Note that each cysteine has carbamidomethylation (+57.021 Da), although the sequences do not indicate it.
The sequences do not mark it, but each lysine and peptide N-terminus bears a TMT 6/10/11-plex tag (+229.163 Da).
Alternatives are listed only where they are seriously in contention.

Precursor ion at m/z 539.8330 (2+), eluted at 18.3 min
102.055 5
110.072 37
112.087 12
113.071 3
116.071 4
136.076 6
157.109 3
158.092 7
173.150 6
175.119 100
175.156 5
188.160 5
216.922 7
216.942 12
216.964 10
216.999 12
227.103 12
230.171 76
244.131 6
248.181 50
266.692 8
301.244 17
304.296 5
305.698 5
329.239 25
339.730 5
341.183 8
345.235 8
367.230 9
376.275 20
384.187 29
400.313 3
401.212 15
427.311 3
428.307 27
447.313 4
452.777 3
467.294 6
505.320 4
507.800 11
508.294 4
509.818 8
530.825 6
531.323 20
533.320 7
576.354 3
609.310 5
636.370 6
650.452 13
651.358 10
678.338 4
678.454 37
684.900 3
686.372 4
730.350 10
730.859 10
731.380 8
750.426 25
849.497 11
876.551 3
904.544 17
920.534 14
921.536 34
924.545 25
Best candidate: VVLHPER (medium)
Neutral mass: 1077.651 Da
Ions assigned: 102.055: imm(E), 110.072: imm(H), 112.087: imm(R-NH3), 157.109: y1-H2O, 158.092: y1-NH3, 175.119: y1, 227.103: internal PE, 230.171: tag ion, 301.244: a1, 329.239: b1, 339.730: b4²⁺, 384.187: y3-NH3, 400.313: a2, 401.212: y3, 428.307: b2, 452.777: b6²⁺, 530.825: p-H2O²⁺, 531.323: p-NH3²⁺, 650.452: a4, 651.358: y5, 678.454: b4, 750.426: y6, 876.551: a6, 904.544: b6

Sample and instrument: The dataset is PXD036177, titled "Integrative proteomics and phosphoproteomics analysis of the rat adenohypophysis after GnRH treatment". Derived from Rattus norvegicus. The proteins were cleaved with trypsin. Precursors were fragmented using HCD; instrument: Q Exactive HF.